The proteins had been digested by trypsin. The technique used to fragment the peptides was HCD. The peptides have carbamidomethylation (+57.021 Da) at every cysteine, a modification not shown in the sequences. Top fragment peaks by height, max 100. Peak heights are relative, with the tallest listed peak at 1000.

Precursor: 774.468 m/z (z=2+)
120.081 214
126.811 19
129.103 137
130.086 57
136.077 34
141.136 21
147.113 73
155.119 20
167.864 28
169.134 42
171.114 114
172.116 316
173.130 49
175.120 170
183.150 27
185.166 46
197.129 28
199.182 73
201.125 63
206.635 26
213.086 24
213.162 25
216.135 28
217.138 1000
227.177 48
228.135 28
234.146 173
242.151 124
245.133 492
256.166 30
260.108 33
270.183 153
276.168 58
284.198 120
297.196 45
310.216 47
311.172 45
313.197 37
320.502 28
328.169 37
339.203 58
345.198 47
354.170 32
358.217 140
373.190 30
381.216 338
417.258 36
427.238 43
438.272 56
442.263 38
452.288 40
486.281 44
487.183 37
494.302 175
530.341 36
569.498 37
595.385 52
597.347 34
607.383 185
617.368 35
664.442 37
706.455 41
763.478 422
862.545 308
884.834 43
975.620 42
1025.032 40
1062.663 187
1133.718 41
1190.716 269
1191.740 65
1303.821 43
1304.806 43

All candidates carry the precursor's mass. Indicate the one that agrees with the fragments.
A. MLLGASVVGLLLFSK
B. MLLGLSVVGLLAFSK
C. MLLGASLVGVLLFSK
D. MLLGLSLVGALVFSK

C. Ion types: b and y; matched: 12 for A, 7 for B, 15 for C and 7 for D.

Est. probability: 99%
Labelled peaks:
mz,ion
120.08,imm(F)
129.10,y1-H2O
130.09,y1-NH3
147.11,y1
171.11,LG internal
173.13,SL-CO internal
185.17,LV-CO internal
199.18,LL-CO internal
201.13,SL internal
213.16,LV internal
216.14,y2-H2O
217.14,a2
227.18,LL internal
234.15,y2
242.15,LGA internal
245.13,b2
256.17,VGV internal
270.18,LVG internal
284.20,LLG internal
358.22,b3
381.22,y3
486.28,b5
494.30,y4
607.38,y5
706.46,y6
763.48,y7
862.55,y8
975.62,y9
1062.66,y10
1133.72,y11
1190.72,y12
1303.82,y13